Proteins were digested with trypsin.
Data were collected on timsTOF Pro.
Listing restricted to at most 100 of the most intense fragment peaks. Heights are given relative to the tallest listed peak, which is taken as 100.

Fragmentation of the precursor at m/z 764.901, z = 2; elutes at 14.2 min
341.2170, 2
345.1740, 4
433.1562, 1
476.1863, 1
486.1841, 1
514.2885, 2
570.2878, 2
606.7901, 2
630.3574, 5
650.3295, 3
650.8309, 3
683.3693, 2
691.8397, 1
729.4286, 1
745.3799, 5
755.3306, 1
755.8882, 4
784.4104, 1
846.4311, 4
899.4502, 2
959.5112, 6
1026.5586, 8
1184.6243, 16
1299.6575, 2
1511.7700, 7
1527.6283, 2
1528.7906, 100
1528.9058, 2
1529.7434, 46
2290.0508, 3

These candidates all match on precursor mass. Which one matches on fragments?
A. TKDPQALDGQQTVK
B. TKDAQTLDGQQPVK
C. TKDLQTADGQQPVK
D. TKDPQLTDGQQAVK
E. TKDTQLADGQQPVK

D: TKDPQLTDGQQAVK.

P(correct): 99%
Fragment annotation:
630.36: y6
745.38: y7
846.43: y8
959.51: y9
1184.62: y11
1299.66: y12
650.33: y12^2
345.17: b3
570.29: b5
683.37: b6
784.41: b7
899.45: b8
606.79: b11^2
691.84: b13^2
755.89: parent-H2O^2
1528.79: parent
650.83: y12^2 isotope
Likely also present: TESDAPAEKPYPPK [z=2] - y3 341.22, b4 433.16, y6 729.43, y9 1026.56